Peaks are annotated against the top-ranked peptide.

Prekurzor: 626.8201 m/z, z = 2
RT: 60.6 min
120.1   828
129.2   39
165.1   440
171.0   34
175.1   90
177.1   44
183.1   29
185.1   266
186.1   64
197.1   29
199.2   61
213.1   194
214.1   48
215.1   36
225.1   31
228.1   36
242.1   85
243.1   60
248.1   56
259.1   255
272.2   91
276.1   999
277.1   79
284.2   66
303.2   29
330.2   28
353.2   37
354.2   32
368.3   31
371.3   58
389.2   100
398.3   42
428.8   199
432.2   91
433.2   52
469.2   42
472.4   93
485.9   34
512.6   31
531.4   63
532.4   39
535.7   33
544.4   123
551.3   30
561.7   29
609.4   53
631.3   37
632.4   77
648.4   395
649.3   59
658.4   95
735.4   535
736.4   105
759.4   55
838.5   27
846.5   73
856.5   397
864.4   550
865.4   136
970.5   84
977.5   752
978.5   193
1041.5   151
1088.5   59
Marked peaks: y1 = 175.1, y2 = 303.2, y4 = 551.3, y5 = 648.4, y6 = 735.4, y6^2+ = 368.3, y7 = 864.4, y8 = 977.5, b2 = 276.1, b3 = 389.2, y3-H2O = 432.2, y5-NH3 = 631.3, y7-H2O = 846.5, y9-NH3 = 1088.5, y9-H2O^2+ = 544.4, b2-NH3 = 259.1, b3-H2O = 371.3, a2 = 248.1, y5 isotope = 649.3, y6 isotope = 736.4, y7 isotope = 865.4, y8 isotope = 978.5
ID: FQIESPTFQR
Confidence: 0.99
Elemental formula: C57H85N15O17
Theoretical neutral mass: 1251.6248 Da
Precursor error: +0.7 ppm
Explained intensity: 53%
Backbone bonds with an ion: 7 of 9
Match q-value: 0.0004
Source protein: TonB-dependent receptor (N4G62_12820, A0ABU5LSJ4)
Location: 910-919
Residues the ladder does not order: F1-Q2, T7-F8

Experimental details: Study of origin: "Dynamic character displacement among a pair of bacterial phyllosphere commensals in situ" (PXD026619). Species in the dataset: Rhizobium sp. Leaf68 and Sphingomonas sp. Leaf257. Cell pellets lysed in urea with sonication, reduced, alkylated, trypsin digested, C18 desalted; analysed by nanoUPLC on Orbitrap Fusion Tribrid, 3% ACN/0.1% FA resolubilization. Digestion was done with trypsin. The measurements used Orbitrap Fusion as the mass spectrometer and HCD for fragmentation. Fragment tolerance: 0.5 m/z.